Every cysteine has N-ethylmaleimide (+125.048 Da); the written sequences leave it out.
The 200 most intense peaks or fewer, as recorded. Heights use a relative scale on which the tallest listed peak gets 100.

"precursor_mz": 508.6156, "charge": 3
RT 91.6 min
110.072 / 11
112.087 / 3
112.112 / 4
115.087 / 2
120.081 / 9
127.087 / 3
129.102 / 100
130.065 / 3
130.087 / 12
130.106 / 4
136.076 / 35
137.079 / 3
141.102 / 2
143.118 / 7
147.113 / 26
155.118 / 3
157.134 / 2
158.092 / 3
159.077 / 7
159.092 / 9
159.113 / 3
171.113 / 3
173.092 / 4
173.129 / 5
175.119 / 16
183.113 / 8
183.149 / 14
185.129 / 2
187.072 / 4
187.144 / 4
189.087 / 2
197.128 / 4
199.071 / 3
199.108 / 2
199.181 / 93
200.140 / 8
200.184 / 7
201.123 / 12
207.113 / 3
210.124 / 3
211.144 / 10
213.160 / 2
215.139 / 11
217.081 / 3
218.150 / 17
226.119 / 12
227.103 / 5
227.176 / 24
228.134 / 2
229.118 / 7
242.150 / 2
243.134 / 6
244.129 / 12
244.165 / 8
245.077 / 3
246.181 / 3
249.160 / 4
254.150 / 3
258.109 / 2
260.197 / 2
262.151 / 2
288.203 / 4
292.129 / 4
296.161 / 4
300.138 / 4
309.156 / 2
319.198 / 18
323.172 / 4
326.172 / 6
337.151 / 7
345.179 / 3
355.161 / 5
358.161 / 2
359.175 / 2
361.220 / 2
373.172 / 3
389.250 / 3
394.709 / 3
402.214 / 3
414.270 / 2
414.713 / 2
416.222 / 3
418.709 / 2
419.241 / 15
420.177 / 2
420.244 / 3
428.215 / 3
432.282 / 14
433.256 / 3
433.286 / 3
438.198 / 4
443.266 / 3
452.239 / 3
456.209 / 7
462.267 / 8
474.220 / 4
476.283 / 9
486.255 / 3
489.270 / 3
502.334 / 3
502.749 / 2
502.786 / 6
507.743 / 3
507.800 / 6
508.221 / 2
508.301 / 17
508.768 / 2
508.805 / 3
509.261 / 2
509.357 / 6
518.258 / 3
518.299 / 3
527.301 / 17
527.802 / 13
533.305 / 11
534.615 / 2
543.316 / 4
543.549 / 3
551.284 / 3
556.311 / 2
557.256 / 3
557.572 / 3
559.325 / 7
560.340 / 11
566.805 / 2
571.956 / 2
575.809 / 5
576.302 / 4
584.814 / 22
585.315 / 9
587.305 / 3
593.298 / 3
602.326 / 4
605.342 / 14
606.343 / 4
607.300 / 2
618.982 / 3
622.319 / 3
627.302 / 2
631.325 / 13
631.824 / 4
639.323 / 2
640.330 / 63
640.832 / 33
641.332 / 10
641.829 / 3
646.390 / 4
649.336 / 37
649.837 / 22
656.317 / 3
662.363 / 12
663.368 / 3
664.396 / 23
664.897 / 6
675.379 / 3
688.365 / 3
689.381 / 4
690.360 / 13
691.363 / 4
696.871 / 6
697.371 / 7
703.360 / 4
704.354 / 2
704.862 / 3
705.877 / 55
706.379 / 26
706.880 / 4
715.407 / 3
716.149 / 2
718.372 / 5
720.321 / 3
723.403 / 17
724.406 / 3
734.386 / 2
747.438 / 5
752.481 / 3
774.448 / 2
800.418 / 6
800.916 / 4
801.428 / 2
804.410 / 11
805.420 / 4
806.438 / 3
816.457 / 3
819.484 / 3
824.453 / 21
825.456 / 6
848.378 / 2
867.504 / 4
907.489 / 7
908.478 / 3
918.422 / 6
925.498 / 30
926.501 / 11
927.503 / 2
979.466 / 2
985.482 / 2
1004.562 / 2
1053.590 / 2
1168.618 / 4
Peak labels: 147.113 = y1 +K | 218.150 = y2 +A | 319.198 = y3 +T | 432.282 = y4 +L | 560.340 = y5 +Q | 723.403 = y6 +Y | 824.453 = y7 +T | 925.498 = y8 +T | 1053.590 = y9 +K | 527.301 = y9^2+ | 1168.618 = y10 +D | 584.814 = y10^2+ | 649.336 = y11^2+ +E | 705.877 = y12^2+ +L | 227.176 = b2 +LL | 129.102 = y1-18 | 130.087 = y1-17 | 200.140 = y2-18 | 201.123 = y2-17 | 414.270 = y4-18 | 543.316 = y5-17 | 806.438 = y7-18 | 907.489 = y8-18 | 908.478 = y8-17 | 518.299 = y9-18^2+ | 575.809 = y10-18^2+ | 576.302 = y10-17^2+ | 640.330 = y11-18^2+ | 696.871 = y12-18^2+ | 697.371 = y12-17^2+ | 199.181 = a2 | 173.092 = internal TA | 187.144 = internal LT-28 | 197.128 = internal LT-18 | 215.139 = internal LT | 217.081 = internal ED-28 | 242.150 = internal QL | 243.134 = internal LE | 244.129 = internal DK | 245.077 = internal ED | 292.129 = internal YQ | 345.179 = internal DKT | 355.161 = internal EDK-18 | 358.161 = internal LED | 373.172 = internal EDK | 474.220 = internal EDKT | 486.255 = internal LEDK | 136.076 = imm(Y) | 130.106 = y1-18 isotope | 137.079 = imm(Y) isotope | 200.184 = a2 isotope | 433.286 = y4 isotope | 527.802 = y9^2+ isotope | 585.315 = y10^2+ isotope | 640.832 = y11-18^2+ isotope | 641.332 = y11-18^2+ 2nd isotope | 641.829 = y11-18^2+ 3rd isotope | 649.837 = y11^2+ isotope | 706.379 = y12^2+ isotope | 706.880 = y12^2+ 2nd isotope | 724.406 = y6 isotope | 825.456 = y7 isotope | 926.501 = y8 isotope | 927.503 = y8 2nd isotope
Candidate: LLEDKTTYQLTAK
Estimated confidence: very strong, 99%
PTMs: none
Molecular formula: C68H114N16O23
Theoretical neutral mass: 1522.8243 Da
Precursor error: +0.5 ppm
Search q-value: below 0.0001
Order not fixed by the main ion series: none

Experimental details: In terms of species, the sample is from Drosophila melanogaster. Conditions of this sample: strain: S2R+; material: cells; genotype: control knockdown (lacZ dsRNA). enzyme=trypsin. Instrument used: Q Exactive Plus. Fragmentation used: HCD.